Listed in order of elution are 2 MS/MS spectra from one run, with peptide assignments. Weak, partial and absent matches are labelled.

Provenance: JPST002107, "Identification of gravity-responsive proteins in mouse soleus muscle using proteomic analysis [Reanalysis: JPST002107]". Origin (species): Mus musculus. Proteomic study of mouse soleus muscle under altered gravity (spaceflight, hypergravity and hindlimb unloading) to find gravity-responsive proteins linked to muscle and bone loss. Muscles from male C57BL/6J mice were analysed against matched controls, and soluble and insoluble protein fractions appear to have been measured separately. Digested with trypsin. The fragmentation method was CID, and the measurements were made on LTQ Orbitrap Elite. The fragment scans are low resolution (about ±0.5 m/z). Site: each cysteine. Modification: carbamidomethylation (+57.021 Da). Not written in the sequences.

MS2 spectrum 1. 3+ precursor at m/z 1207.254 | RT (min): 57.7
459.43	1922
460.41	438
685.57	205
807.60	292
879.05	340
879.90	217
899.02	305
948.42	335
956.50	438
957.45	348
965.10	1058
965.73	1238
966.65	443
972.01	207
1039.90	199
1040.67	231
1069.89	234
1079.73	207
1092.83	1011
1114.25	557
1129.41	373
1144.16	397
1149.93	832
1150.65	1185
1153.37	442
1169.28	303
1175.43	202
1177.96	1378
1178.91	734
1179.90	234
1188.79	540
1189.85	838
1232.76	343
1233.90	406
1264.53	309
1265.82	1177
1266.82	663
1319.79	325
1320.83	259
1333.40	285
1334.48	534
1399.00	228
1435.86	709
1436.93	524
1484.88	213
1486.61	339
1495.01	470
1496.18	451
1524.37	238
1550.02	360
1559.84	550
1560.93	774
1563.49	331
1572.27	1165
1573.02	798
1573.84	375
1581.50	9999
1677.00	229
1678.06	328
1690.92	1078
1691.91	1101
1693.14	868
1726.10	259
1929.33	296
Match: GDN[Deamidated]QSPIELHTKDIKHDPSLQPWSASYDPGSAK (very low); else GDNQ[Deamidated]SPIELHTKDIKHDPSLQPWSASYDPGSAK (very low); else GDNQSPIELHTKDIKHDPSLQ[Deamidated]PWSASYDPGSAK (very low)
Positional isomers that this scan does not fully resolve.
Labelled peaks for the first candidate: 459.43 is y5, 460.41 is y5 M+1, 807.60 is y8-NH3, 965.73 is b17²⁺, 1092.83 is y20²⁺ or b10, 1114.25 is b20²⁺, 1149.93 is y21²⁺ or y31³⁺, 1169.28 is b21-H2O²⁺, 1177.96 is b21²⁺, 1265.82 is y12, 1266.82 is y12 M+1, 1319.79 is b23²⁺, 1333.40 is y24²⁺, 1399.00 is b25²⁺, 1550.02 is b14, 1572.27 is b28-H2O²⁺, 1581.50 is b28²⁺, 1678.06 is b15, 1690.92 is y16, 1691.91 is y16 M+1

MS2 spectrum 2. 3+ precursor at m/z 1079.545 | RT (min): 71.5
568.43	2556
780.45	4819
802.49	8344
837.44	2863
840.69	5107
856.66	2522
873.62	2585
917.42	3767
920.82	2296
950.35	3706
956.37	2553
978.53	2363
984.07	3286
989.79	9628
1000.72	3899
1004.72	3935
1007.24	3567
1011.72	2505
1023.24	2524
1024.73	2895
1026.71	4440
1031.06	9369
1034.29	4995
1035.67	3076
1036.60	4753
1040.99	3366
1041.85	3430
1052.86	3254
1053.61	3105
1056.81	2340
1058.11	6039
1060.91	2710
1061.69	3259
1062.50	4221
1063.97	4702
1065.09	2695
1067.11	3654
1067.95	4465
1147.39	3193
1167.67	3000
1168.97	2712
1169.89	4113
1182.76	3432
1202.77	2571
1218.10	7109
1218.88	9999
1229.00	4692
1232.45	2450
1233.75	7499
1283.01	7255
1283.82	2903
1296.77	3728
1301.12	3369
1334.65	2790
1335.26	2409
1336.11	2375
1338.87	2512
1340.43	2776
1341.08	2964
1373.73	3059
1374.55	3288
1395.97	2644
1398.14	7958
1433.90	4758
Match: unidentified